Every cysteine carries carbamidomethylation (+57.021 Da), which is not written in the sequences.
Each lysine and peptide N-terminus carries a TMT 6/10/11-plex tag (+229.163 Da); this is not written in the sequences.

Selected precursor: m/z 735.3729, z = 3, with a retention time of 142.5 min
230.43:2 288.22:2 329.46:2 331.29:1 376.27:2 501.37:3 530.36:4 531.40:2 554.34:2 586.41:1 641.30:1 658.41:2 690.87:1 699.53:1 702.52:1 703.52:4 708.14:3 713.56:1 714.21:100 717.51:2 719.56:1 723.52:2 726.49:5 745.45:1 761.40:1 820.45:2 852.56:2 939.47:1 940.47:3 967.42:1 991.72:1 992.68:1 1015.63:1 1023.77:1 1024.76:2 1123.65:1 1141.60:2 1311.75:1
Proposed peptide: TGIPFSQM(+15.99)IFFDDERR
Confidence in the match: strong
Modified residues: oxidation on M8
Formula: C96[13C]4H151N24[15N]O29S
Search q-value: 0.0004
Protein: Magnesium-dependent phosphatase 1 (MDP1, Q86V88)
Protein positions: 111-126
Interpreted peaks:
230.43 2 none
288.22 2 none
329.46 2 none
331.29 1 none
376.27 2 none
501.37 3 b(3)
530.36 4 y(12)-H2O+++
531.40 2 none
554.34 2 none
586.41 1 none
641.30 1 none
658.41 2 none
690.87 1 none
699.53 1 none
702.52 1 none
703.52 4 none
708.14 3 none
713.56 1 none
714.21 100 none
717.51 2 none
719.56 1 none
723.52 2 none
726.49 5 none
745.45 1 none
761.40 1 none
820.45 2 none
852.56 2 none
939.47 1 none
940.47 3 none
967.42 1 none
991.72 1 none
992.68 1 none
1015.63 1 none
1023.77 1 none
1024.76 2 none
1123.65 1 none
1141.60 2 none
1311.75 1 none

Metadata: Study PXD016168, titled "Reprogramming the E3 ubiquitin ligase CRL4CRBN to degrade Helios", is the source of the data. Material from Homo sapiens was analysed. Recorded for this sample: run type: fraction series; strain: Jurkat; material: cells; health: T-cell acute lymphoblastic leukemia cell line; time: 4 hours; tmt channels: vehicle (DMSO) x3, ALV1 1 µM, ALV2 1 µM; fraction: 8. The proteins had been digested by trypsin. Data were collected with CID fragmentation on Orbitrap Fusion Lumos. Fragment masses are of low resolution, good to about 0.5 m/z.